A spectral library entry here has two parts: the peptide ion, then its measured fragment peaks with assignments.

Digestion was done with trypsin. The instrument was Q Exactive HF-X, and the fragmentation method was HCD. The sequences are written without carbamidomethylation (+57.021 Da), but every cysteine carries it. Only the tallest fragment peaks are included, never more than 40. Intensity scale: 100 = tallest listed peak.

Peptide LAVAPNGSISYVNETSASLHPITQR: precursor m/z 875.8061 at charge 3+
• 157.136 (14) <a2>
• 171.115 (8) <int AV>
• 185.131 (62) <b2>
• 212.106 (11) <int PN>
• 239.179 (18)
• 242.153 (10) <int AVA>
• 256.169 (7)
• 269.128 (7) <int PNG>
• 284.201 (84) <b3>
• 327.243 (15) <a4>
• 355.239 (24) <b4>
• 356.161 (7) <int PNGS>
• 404.231 (9) <y3>
• 451.238 (7)
• 614.371 (65) <y5>
• 751.430 (26) <y6>
• 752.055 (13)
• 752.405 (16)
• 752.720 (7)
• 757.728 (37)
• 758.061 (67)
• 776.919 (7) <y14++>
• 777.422 (8) <y14++ isotope>
• 781.408 (13) <y22+++>
• 781.741 (28) <y22+++ isotope>
• 858.953 (7)
• 901.967 (20) <y16++>
• 902.470 (26) <y16++ isotope>
• 951.554 (9) <y8>
• 959.010 (9)
• 1030.541 (11) <y19++>
• 1088.056 (10)
• 1109.619 (7) <y10>
• 1127.581 (11) <y21-NH3++>
• 1136.100 (48)
• 1136.589 (100)
• 1171.620 (9)
• 1172.108 (16)
• 1210.666 (7) <y11>
• 1453.759 (8) <y13>
Match probability: 99%

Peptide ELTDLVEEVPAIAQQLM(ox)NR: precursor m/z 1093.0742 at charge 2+
• 133.088 (20)
• 136.077 (17)
• 229.122 (10) <int DL>
• 235.148 (23)
• 243.138 (11) <b2>
• 259.096 (13) <int EE>
• 263.143 (16)
• 300.932 (29)
• 332.168 (11)
• 358.167 (14) <int VEE>
• 392.185 (15)
• 405.133 (15)
• 441.203 (10) <b4-H2O>
• 459.217 (10) <b4>
• 518.218 (23)
• 521.231 (23)
• 554.293 (14) <b5-H2O>
• 558.289 (11)
• 572.300 (16) <b5>
• 589.295 (10)
• 647.260 (15)
• 671.368 (19) <b6>
• 691.341 (22)
• 804.426 (15)
• 871.440 (10)
• 876.440 (14) <y7>
• 911.447 (9) <b8-H2O>
• 929.460 (13) <b8>
• 933.501 (10)
• 1157.626 (100) <y10>
• 1256.692 (15) <y11>
• 1327.757 (15)
• 1328.767 (18)
• 1380.722 (94) <b13>
• 1385.719 (10) <y12>
• 1450.741 (9)
• 1514.792 (17) <y13>
• 1550.838 (17)
• 1666.945 (12)
• 1667.950 (22)
Match probability: 99%